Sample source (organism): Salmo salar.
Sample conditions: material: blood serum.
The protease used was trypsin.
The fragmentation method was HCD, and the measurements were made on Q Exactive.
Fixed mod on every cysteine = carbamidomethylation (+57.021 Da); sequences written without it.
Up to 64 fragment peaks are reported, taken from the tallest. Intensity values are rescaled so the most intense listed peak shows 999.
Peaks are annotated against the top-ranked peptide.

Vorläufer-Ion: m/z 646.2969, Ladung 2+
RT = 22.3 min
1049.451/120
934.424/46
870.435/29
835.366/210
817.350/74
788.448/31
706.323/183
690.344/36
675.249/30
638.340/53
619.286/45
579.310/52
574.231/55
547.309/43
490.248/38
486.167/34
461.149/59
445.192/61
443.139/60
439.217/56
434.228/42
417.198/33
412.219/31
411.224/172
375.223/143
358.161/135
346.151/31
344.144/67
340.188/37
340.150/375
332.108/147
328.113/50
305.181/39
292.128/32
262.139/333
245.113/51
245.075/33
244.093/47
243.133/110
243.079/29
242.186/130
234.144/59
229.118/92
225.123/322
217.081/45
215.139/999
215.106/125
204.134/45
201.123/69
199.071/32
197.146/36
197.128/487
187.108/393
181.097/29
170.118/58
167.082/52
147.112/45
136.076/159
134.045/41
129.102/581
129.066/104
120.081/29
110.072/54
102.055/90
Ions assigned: 134.045 y1 +D, 262.139 y2 +K, 375.223 y3 +L, 490.248 y4 +D, 619.286 y5 +E, 706.323 y6 +S, 835.366 y7 +E, 934.424 y8 +V, 1049.451 y9 +D, 243.133 b2 +EI, 358.161 b3 +D, 245.113 y2-17, 817.350 y7-18, 225.123 b2-18, 340.150 b3-18, 439.217 b4-18, 102.055 a1, 215.139 a2, 199.071 int(ES-18), 201.123 int(ID-28), 217.081 int(ES), 229.118 int(ID), 242.186 int(LK), 245.075 int(ED), 332.108 int(SED), 344.144 int(DVE), 445.192 int(VESE), 461.149 int(ESED)
Suggested sequence: EIDVESEDLKD (prob. 99%)
Mods: none; Chemical formula: C53H86N12O25; Calculated mass: 1290.5827 Da; Error: -2.7 ppm; Bond coverage: 9 of 10; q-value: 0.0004; Source protein: Kininogen (LOC106584303, A0A1S3PBB7); Residues: 153-163; Organism: Salmo salar; Neutral mass: 1290.579 Da; Specificity: one end was not made by the enzyme